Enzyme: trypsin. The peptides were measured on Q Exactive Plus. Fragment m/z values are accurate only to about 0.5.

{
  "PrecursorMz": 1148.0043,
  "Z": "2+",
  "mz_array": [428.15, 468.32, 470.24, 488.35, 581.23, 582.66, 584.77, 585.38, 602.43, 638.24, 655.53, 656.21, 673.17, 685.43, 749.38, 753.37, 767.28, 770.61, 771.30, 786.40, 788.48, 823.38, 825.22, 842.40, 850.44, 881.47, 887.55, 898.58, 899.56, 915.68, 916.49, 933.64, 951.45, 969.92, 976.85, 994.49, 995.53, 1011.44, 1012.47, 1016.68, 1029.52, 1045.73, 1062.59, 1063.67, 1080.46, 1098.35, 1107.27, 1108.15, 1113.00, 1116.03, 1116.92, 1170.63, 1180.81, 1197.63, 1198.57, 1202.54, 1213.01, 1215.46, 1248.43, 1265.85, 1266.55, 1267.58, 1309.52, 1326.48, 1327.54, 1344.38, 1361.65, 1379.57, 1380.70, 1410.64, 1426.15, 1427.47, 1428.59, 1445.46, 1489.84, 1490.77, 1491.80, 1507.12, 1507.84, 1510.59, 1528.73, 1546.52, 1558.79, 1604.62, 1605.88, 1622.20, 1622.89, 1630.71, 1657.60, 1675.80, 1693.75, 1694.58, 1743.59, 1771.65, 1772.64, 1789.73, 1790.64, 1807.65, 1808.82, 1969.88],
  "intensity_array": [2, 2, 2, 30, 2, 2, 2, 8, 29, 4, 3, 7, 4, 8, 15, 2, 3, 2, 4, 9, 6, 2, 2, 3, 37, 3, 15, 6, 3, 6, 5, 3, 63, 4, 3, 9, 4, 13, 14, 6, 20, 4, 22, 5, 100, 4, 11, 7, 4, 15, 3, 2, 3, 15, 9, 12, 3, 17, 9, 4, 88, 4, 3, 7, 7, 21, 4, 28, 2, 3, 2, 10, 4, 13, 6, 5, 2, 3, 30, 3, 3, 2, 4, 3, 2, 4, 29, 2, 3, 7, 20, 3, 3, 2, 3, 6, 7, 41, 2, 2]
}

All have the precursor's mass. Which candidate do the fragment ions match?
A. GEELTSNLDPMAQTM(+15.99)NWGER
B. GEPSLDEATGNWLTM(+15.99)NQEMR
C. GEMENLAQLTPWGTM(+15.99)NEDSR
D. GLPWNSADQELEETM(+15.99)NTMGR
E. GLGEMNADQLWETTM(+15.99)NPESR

GLGEMNADQLWETTM(+15.99)NPESR, choice E. Match counts for b and y ions: 2 for A, 0 for B, 8 for C, 6 for D and 22 for E.

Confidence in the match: high, 99%
Interpreted peaks: y6 (749.38); y7 (850.44); y8 (951.45); y9 (1080.46); y10 (1266.55); y11 (1379.57); y12 (1507.84); y13 (1622.89); y16^2 (969.92); b7 (673.17); b8 (788.48); b10 (1029.52); b11 (1215.46); b12 (1344.38); b13 (1445.46); y9-H2O (1062.59); y10-H2O (1248.43); y11-H2O (1361.65); y12-H2O (1489.84); y13-H2O (1604.62); b7-NH3 (656.21); b8-NH3 (771.30); b9-H2O (898.58); b10-H2O (1011.44); b10-NH3 (1012.47); b11-H2O (1197.63); b12-H2O (1326.48); b12-NH3 (1327.54); b13-H2O (1427.47); b14-H2O (1528.73); y4 or b5 (488.35); y5 or b6 (602.43); y14 or b15 (1693.75); y15 or b16 (1807.65); y9-H2O isotope (1063.67); y10 isotope (1267.58); y11 isotope (1380.70)